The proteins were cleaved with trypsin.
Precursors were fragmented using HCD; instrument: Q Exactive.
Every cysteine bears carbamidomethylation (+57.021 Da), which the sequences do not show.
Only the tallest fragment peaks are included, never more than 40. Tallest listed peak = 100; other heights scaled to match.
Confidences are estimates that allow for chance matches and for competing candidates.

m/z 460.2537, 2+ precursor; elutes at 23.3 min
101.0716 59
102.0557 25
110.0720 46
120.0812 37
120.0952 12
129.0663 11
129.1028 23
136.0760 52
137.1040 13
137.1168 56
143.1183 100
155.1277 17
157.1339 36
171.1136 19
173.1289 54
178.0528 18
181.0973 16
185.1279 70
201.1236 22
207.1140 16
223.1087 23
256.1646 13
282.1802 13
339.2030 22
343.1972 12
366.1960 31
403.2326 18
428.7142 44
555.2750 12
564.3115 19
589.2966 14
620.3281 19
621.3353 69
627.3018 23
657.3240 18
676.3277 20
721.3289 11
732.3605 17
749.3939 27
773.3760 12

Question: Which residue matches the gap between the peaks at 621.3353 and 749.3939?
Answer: Observed 128.0586, residue mass 128.0586, matched to glutamine (Q).

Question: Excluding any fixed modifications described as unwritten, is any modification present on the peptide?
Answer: Reportable modification: yes; a heavy SILAC label on R9.

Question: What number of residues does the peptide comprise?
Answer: Number of residues: 9.

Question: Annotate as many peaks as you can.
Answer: 101.07 [immonium Q]; 143.12 [a2+]; 171.11 [b2+]; 185.13 [y1+]; 282.18 [y2+]; 339.20 [y3+]; 564.31 [y5+]; 621.34 [y6+]; 732.36 [y7-NH3+]; 749.39 [y7+]

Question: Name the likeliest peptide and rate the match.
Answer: GIQGPQGPR[+10.0083] (confident)

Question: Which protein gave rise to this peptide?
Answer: Collagen alpha-1(II) chain (COL2A1, P02458, Homo sapiens), residues 1107 to 1115.

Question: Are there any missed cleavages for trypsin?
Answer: Missed cleavages: none.